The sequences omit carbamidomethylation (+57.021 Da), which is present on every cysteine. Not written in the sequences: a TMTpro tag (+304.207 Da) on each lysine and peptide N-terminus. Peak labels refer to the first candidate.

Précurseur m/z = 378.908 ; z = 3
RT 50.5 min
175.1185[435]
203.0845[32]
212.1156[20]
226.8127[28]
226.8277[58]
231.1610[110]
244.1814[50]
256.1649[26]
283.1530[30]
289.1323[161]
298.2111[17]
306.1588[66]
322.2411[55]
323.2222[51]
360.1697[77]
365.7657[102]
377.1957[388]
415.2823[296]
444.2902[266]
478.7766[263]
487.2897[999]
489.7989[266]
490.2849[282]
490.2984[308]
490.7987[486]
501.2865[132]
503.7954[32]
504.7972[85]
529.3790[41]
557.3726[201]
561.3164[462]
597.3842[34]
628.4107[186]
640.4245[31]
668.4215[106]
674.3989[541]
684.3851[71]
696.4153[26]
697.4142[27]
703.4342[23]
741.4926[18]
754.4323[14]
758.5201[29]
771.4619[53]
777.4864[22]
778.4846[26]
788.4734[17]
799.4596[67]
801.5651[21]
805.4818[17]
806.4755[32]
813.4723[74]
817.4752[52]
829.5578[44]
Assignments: 175.12 y1+ +R; 306.16 y2+ +M; 377.20 y3+ +A; 490.28 y4+ +L; 561.32 y5+ +A; 674.40 y6+ +L; 231.16 b1++ +R; 323.22 b3++ +LA; 758.52 b4+ +L; 829.56 b5+ +A; 415.28 b5++; 289.13 y2-NH3+; 360.17 y3-NH3+; 557.37 b2-NH3+; 628.41 b3-NH3+; 741.49 b4-NH3+; 801.57 a5+; 203.08 internal AM; 256.16 internal ALA; 298.21 internal LAL
Potential peptides:
#1 RLALAMR (0.99)
Intensity explained: 47% | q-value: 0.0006 | Protein: Small ribosomal subunit protein uS7 (rpsG, Q6MJ12)

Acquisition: The biological material was derived from Bdellovibrio bacteriovorus HD100. Sample details: strain: HD100 and K-12 MG1655; material: cell pellet; genotype: wild type; medium: Ca/HEPES buffer. For digestion, trypsin was used. Mass spectrometer: Orbitrap Fusion Lumos.